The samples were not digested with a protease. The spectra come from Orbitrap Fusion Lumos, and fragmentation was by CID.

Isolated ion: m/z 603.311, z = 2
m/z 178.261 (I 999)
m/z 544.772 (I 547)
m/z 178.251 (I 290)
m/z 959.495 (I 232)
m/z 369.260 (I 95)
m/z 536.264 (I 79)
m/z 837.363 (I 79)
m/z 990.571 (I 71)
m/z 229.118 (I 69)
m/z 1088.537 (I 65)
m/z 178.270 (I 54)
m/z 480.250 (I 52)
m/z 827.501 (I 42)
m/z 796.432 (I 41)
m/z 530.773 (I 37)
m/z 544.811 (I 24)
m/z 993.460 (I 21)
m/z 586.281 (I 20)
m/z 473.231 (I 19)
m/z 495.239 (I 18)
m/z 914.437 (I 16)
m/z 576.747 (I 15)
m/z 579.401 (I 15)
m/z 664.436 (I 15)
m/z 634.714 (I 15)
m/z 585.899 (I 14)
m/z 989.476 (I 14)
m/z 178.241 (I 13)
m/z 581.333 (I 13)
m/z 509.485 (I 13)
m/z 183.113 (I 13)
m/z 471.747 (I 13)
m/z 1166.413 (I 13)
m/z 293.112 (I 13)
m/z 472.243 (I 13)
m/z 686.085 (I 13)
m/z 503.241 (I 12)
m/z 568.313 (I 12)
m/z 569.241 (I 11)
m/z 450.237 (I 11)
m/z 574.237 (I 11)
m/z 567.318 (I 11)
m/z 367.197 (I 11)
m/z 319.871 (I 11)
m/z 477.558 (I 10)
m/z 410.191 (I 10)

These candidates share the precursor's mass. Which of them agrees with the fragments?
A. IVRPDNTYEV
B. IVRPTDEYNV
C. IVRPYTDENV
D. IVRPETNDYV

Candidate A, IVRPDNTYEV.

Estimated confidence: 0.99
Annotation: 410.19 -> y3 | 837.36 -> y7 | 993.46 -> y8 | 369.26 -> b3 | 796.43 -> b7 | 959.50 -> b8 | 480.25 -> b8++ | 1088.54 -> b9 | 544.77 -> b9++ | 229.12 -> y2-H2O | 536.26 -> b9-NH3++ | 293.11 -> int(YE)